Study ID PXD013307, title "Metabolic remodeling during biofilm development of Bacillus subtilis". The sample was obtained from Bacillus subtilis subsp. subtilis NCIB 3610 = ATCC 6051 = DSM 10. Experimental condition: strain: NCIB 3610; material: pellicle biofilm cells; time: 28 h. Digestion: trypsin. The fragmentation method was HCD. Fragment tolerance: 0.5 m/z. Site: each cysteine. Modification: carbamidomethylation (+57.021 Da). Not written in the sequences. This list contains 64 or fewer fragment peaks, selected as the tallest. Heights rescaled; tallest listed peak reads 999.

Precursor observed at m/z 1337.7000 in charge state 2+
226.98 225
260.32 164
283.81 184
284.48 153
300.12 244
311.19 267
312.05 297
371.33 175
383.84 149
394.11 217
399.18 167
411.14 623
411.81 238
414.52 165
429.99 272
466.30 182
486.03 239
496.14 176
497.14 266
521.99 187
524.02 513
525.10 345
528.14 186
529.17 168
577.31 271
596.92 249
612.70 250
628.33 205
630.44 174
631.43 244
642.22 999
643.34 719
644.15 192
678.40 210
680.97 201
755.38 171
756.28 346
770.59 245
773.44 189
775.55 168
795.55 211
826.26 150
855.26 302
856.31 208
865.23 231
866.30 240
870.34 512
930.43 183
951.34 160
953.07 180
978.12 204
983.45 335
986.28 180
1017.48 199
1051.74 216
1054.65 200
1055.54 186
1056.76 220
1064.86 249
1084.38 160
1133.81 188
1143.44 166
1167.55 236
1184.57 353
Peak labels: b_4-NH3 394.11, b_4 411.14, y_4 429.99, a_5 496.14, b_5 524.02, y_5-NH3 528.14, y_6 642.22, y_7 755.38, y_8 870.34, y_9 983.45, y_10 1054.65
Proposed peptide: [-17.0265]-QNGQIPETAEDLVIEAIDIPDGLLK
Probability correct: 45%
Close rivals: [-17.0265]-QNGQIPETAEDLVIEAIDLPDGLLK (confidence 45%)
Leucine and isoleucine cannot be told apart here.